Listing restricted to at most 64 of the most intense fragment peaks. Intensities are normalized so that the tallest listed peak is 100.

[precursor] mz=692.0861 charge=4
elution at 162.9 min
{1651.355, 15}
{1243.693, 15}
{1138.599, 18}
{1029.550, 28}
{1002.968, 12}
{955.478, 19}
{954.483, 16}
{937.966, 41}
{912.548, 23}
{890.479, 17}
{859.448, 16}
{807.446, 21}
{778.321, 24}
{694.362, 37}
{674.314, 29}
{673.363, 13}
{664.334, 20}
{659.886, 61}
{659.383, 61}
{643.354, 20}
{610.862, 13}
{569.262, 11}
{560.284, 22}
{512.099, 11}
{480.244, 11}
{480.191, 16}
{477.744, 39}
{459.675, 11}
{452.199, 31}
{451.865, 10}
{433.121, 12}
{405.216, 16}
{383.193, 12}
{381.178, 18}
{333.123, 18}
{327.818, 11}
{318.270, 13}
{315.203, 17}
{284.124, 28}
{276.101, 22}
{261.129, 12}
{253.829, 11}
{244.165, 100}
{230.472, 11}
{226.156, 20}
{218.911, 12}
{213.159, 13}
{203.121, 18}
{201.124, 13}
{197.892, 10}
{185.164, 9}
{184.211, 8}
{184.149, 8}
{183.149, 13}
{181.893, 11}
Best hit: M[+15.9949]QGFPGSGISDDDAKTIGIWLHEKF
Reliability: 90%
Molecular formula: C124H185N31O39S | Error: -0.5 ppm | Cleavages seen: 10 of 24 | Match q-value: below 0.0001 | Protein's organism: Chlorobaculum tepidum | Observed mass: 2764.315 Da | Residues whose order the peaks leave open: M1-Q2, P5-G8, S10-K15, T16-I17, G18-I19, H22-F25
Labelled peaks:
{1651.355, 15} <n/a>
{1243.693, 15} <y10>
{1138.599, 18} <n/a>
{1029.550, 28} <y8>
{1002.968, 12} <n/a>
{955.478, 19} <n/a>
{954.483, 16} <n/a>
{937.966, 41} <y16++>
{912.548, 23} <n/a>
{890.479, 17} <n/a>
{859.448, 16} <y6>
{807.446, 21} <n/a>
{778.321, 24} <b8>
{694.362, 37} <n/a>
{674.314, 29} <n/a>
{673.363, 13} <y5>
{664.334, 20} <n/a>
{659.886, 61} <n/a>
{659.383, 61} <n/a>
{643.354, 20} <n/a>
{610.862, 13} <n/a>
{569.262, 11} <n/a>
{560.284, 22} <y4>
{512.099, 11} <n/a>
{480.244, 11} <n/a>
{480.191, 16} <b4>
{477.744, 39} <n/a>
{459.675, 11} <n/a>
{452.199, 31} <a4>
{451.865, 10} <n/a>
{433.121, 12} <SDDD internal>
{405.216, 16} <y3-H2O>
{383.193, 12} <n/a>
{381.178, 18} <n/a>
{333.123, 18} <b3>
{327.818, 11} <n/a>
{318.270, 13} <n/a>
{315.203, 17} <n/a>
{284.124, 28} <n/a>
{276.101, 22} <b2>
{261.129, 12} <n/a>
{253.829, 11} <n/a>
{244.165, 100} <n/a>
{230.472, 11} <n/a>
{226.156, 20} <n/a>
{218.911, 12} <n/a>
{213.159, 13} <n/a>
{203.121, 18} <n/a>
{201.124, 13} <n/a>
{197.892, 10} <n/a>
{185.164, 9} <n/a>
{184.211, 8} <n/a>
{184.149, 8} <n/a>
{183.149, 13} <n/a>
{181.893, 11} <n/a>

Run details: This one is from Chlorobaculum tepidum TLS. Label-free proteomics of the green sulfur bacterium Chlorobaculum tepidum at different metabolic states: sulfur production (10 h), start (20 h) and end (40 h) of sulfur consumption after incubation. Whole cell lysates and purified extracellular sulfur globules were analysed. Sample details: material: whole cell lysate; time: 40 hours post incubation. Protease: trypsin. Fragmentation used: HCD.